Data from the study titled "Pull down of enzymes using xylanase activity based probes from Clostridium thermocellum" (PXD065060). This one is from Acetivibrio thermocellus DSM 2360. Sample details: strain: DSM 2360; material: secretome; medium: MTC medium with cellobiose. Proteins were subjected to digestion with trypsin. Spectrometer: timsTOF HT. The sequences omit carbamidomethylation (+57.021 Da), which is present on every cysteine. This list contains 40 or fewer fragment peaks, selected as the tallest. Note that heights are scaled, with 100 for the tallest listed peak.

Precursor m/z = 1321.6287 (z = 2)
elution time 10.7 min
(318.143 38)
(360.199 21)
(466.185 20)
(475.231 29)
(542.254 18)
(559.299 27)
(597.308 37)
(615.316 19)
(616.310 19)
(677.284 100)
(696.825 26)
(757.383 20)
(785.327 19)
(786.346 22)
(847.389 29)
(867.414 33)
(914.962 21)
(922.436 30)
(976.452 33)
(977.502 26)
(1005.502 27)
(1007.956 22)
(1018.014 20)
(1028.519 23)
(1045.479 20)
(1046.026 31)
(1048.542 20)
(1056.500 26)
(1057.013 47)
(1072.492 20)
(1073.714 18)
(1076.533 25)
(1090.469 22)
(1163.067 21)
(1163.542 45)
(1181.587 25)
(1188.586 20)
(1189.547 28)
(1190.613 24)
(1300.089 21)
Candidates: {"(+26.02)-QYPSLNLYAYDVVNEAVSDDANR": "90%"}
Monoisotopic mass: 2641.2296 Da
Error: +5.0 ppm
From protein: Beta-xylanase (Cthe_0912, A3DDW7)
Position in protein: 323-345
Species: Acetivibrio thermocellus
Neutral mass: 2641.243 Da
What each peak is:
ion	m/z
y3	360.199
y4	475.231
y6	677.284
y8	847.389
y9	976.452
y10	1090.469
y11	1189.547
y21^2	1163.067
b2	318.143
b5	615.316
b8	1005.502
b9	1076.533
b5-H2O	597.308
a8	977.502
a9	1048.542